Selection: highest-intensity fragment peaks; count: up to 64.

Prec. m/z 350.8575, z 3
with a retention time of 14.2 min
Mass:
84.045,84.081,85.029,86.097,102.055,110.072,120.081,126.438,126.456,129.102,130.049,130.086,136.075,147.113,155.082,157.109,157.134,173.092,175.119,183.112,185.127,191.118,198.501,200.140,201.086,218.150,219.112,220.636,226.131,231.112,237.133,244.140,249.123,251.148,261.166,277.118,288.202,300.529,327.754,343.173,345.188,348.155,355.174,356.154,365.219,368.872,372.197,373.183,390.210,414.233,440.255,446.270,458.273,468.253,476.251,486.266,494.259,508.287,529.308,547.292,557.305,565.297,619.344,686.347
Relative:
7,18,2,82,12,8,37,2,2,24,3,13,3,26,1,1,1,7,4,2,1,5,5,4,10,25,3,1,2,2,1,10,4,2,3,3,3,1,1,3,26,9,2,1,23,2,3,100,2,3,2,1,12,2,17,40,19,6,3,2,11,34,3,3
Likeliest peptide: RSEIAEFAK, probability 0.99
Modifications: none
Formula: C46H75N13O15
Calculated monoisotopic mass: 1049.5506 Da
Error: +0.1 ppm
Share of listed intensity explained: 86%
Bond coverage: 7 of 8
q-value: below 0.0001
Taxon: Sordaria macrospora
Order taken from the database: R1-S2
Annotated peaks:
84.045: immonium E-H2O
84.081: immonium K-NH3
86.097: immonium L/I
102.055: immonium E
120.081: immonium F
129.102: y1-H2O
130.086: y1-NH3
147.113: y1
157.134: internal IA-CO
173.092: internal AE-CO
183.112: y3^2+
185.127: internal IA
191.118: internal FA-CO
200.140: y2-H2O
201.086: internal AE
218.150: y2
219.112: internal FA
226.131: b2-H2O
244.140: b2
249.123: internal EF-CO
277.118: internal EF
348.155: internal AEF
355.174: b3-H2O
356.154: b3-NH3
365.219: y3
373.183: b3
458.273: a4
468.253: b4-H2O
476.251: y4-H2O
486.266: b4
494.259: y4
529.308: a5
547.292: y5-H2O
557.305: b5
565.297: y5
686.347: b6

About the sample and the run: The sample under study is from Sordaria macrospora. The sample: strain: R19027 (wild type); genotype: wild type; genome: PRJNA391581; material: mycelium; time: 7 days; medium: BMM liquid medium; method: trypsin digestion, pH 8. Enzyme: trypsin.